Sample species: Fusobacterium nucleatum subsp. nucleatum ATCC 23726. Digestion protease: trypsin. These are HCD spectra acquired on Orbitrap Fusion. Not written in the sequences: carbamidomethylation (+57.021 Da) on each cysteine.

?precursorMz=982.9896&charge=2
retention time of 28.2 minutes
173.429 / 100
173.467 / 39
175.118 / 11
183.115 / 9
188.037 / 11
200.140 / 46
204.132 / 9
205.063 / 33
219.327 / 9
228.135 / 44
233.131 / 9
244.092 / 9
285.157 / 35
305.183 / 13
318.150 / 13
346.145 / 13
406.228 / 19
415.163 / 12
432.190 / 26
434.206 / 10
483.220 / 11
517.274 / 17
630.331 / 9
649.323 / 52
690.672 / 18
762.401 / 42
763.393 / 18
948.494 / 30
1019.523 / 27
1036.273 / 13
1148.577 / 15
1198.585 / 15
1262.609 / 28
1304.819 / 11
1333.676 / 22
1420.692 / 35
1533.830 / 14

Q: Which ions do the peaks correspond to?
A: y2 +GK 204.13, y3 +T 305.18, y4 +T 406.23, y6 +NE 649.32, y7 +I 762.40, y9 +SV 948.49, y10 +A 1019.52, y11 +E 1148.58, y12 +N 1262.61, y13 +A 1333.68, y14 +S 1420.69, b2 +NI 228.14, b3 +G 285.16, b4 +M[Oxidation] 432.19, b4-17 415.16, a2 200.14, internal-GM[Oxidation] 205.06, internal-NE 244.09, internal-IGM[Oxidation] 318.15

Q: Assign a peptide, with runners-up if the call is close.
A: {"NIGM[Oxidation]LSANEASVINETTGK": "90%"}

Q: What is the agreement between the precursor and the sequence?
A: m/z (calc) = 982.9833; error = +6.4 ppm.